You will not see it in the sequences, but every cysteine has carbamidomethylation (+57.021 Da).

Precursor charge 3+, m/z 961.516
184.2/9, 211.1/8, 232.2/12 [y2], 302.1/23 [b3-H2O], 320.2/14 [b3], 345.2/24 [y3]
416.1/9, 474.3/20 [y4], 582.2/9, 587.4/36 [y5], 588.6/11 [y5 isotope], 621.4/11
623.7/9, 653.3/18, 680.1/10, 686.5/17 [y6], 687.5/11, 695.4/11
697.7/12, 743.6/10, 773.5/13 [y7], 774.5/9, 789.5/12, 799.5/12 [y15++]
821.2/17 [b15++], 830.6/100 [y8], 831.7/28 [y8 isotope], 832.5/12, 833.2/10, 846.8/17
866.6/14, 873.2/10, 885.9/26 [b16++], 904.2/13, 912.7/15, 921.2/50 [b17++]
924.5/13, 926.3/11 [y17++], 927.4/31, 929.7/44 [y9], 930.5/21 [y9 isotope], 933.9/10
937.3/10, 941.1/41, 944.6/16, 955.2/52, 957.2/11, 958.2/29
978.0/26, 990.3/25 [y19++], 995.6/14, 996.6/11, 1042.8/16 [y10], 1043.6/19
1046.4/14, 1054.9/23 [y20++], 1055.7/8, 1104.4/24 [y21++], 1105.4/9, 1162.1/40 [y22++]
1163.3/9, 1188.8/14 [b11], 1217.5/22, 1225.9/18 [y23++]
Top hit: TSMLQDVEAGRPIELEALVGSVIELGR
How sure: high
Modifications: none; Intensity explained: 52%; Cleavages seen: 20 of 26; From protein: 2-dehydropantoate 2-reductase (panE, A0A1S1P5D4); Residues: 274-300; Taxon: Methylorubrum extorquens; Precursor neutral mass: 2881.526 Da; Stretches of unproven order: T1-M3, A9-G10, I13-L15, G26-R27

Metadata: Taxonomy: Methylorubrum extorquens PA1. Protease for the digest: trypsin. Mass spectrometer Orbitrap Fusion, fragmentation HCD. Fragment masses are of low resolution, good to about 0.5 m/z.